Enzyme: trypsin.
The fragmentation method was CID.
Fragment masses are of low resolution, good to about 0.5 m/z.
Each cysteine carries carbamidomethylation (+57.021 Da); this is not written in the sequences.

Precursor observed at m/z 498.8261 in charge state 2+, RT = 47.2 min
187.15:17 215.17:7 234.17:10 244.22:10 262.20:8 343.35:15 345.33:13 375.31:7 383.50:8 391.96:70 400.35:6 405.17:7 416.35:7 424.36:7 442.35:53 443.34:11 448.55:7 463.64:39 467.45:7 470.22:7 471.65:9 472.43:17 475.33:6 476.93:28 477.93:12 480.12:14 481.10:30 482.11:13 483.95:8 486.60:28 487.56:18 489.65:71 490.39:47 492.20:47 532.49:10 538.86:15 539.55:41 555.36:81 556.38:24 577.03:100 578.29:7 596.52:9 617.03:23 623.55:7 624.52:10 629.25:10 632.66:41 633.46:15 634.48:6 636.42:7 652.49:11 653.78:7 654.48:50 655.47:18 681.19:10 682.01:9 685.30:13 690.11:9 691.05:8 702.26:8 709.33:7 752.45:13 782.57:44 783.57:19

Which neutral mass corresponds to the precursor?
That works out to 995.638 Da: (m/z − 1.00728) × 2.

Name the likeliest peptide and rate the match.
TLKVPLPTK (confidence 99%)

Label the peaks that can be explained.
345.33 -> y3, 555.36 -> y5, 654.48 -> y6, 782.57 -> y7, 391.96 -> y7++, 448.55 -> y8++, 215.17 -> b2, 343.35 -> b3, 442.35 -> b4, 539.55 -> b5, 652.49 -> b6, 375.31 -> b7++, 636.42 -> y6-H2O, 424.36 -> b4-H2O, 187.15 -> a2, 624.52 -> a6, 489.65 -> prec-H2O++, 443.34 -> b4 isotope, 556.38 -> y5 isotope, 655.47 -> y6 isotope, 783.57 -> y7 isotope

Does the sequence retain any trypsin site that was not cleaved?
Missed cleavage count: 1; located after K3.

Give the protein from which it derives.
F-ATPase gamma subunit (A0A8W8LM86), residues 187 to 195 (not unique: other genes encoding it, 4).

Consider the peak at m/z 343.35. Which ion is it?
That's b3 at m/z 343.35, in other words the first 3 residues (TLK), charge 1+.